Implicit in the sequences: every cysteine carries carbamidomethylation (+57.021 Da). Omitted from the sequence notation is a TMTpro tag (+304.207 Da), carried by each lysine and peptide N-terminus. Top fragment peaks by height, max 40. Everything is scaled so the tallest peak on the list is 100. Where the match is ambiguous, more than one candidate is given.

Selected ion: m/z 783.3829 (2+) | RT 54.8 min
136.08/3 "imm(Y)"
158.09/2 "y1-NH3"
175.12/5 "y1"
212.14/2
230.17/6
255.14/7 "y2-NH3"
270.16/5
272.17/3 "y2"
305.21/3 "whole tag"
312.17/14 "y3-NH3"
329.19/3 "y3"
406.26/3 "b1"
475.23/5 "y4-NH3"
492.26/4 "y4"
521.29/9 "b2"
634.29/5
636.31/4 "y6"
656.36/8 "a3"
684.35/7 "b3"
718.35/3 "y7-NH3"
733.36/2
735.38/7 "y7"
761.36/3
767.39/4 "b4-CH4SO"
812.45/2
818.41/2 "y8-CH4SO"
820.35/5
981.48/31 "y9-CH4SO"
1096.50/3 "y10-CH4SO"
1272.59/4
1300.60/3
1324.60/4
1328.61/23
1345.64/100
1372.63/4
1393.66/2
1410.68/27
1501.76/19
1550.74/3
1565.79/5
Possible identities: {"TDYM(ox)VGSYGPR": "99%"}
PTMs: oxidation on M4; Molecular formula: C62[13C]7H105N15[15N]2O22S; Cleavages seen: 9 of 10; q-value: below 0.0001; Source protein: Rho GDP-dissociation inhibitor 1 (Arhgdia, Q99PT1); Measured neutral mass: 1564.751 Da

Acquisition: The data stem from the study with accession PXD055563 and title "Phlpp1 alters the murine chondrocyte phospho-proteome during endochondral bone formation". In terms of species, the sample is from Mus musculus. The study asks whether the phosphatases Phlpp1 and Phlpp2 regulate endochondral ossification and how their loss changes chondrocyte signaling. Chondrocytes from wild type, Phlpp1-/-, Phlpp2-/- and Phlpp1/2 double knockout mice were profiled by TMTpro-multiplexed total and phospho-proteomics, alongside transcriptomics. Sample conditions: material: chondrocytes; extract: total protein (unenriched); fraction: 09. Cleaved with trypsin. The data come from Orbitrap Fusion Lumos.